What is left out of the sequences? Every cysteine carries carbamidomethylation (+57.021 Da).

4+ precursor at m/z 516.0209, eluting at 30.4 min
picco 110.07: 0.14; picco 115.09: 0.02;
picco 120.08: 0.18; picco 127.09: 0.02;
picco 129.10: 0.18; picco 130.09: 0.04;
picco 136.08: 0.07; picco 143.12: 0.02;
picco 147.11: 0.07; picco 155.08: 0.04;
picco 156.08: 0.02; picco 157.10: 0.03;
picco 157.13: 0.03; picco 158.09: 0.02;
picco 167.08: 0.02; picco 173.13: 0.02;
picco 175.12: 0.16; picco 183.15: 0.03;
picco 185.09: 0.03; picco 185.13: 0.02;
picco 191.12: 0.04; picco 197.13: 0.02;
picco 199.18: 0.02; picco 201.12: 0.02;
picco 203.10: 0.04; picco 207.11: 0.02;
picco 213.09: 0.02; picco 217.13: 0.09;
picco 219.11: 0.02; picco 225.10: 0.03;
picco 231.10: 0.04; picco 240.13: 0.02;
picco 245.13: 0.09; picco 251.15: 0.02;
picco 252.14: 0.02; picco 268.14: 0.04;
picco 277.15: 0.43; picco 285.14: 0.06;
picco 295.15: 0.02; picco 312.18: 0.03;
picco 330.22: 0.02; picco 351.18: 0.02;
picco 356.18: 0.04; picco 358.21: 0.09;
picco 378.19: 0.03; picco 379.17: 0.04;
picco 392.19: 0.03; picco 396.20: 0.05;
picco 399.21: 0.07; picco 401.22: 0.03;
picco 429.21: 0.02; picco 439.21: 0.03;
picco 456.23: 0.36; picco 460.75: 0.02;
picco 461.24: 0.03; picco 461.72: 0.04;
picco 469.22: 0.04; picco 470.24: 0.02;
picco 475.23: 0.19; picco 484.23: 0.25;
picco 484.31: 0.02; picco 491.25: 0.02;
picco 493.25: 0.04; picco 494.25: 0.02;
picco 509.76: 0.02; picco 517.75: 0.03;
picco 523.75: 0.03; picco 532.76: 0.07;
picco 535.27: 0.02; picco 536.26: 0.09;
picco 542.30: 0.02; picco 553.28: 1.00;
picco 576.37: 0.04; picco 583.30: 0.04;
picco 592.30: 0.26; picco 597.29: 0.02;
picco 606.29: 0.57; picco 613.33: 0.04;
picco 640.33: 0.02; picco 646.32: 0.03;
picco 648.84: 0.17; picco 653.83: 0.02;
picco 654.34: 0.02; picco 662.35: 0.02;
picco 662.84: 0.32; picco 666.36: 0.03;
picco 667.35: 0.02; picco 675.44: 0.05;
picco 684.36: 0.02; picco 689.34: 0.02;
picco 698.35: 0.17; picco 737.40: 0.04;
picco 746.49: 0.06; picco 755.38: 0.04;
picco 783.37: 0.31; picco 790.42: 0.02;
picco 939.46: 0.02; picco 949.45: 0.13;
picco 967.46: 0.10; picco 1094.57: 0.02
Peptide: TEASRTHPSPFLALPGSHR
P(correct): 0.99
PTMs: none; Precursor neutral mass: 2060.054 Da; Order taken from the database: T1-E2, A3-H7, P8-S9
Interpreted peaks: 553.28 (y5), 606.29 (b11²⁺), 277.15 (y5²⁺), 456.23 (y4), 662.84 (b12²⁺), 783.37 (b7), 484.23 (b9²⁺), 475.23 (b9-H2O²⁺), 120.08 (imm(F)), 698.35 (b13²⁺), 175.12 (y1), 110.07 (imm(H)), 949.45 (b9-H2O), 967.46 (b9), 245.13 (internal PF), 217.13 (internal PF-CO), 536.26 (y5-NH3), 358.21 (internal PFL), 532.76 (b10²⁺), 399.21 (y3), 155.08 (internal PG), 755.38 (a7), 613.33 (internal PSPFLA), 379.17 (internal PGSH), 231.10 (b2), 268.14 (y5-H2O²⁺), 203.10 (a2), 666.36 (y6), 312.18 (y2), 523.75 (b10-H2O²⁺), 439.21 (y4-NH3), 392.19 (b7²⁺), 185.09 (internal PS), 157.10 (internal PS-CO), 157.13 (internal LA-CO), 225.10 (internal SH), 535.27 (y5-H2O), 597.29 (b11-H2O²⁺), 542.30 (internal PSPFL), 185.13 (internal LA), 429.21 (internal PSPF), 295.15 (y2-NH3), 654.34 (b12-H2O²⁺ M+1), 158.09 (y1-NH3), 213.09 (b2-H2O), 167.08 (internal PS-H2O), 653.83 (b12-H2O²⁺), 689.34 (b13-H2O²⁺), 939.46 (a9), 127.09 (internal PG-CO)

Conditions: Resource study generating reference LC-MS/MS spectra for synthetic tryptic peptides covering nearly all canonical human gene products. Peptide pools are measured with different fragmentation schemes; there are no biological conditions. Recorded for this sample: run type: standard. Fragmentation used: HCD. These are synthetic peptides, not a digest.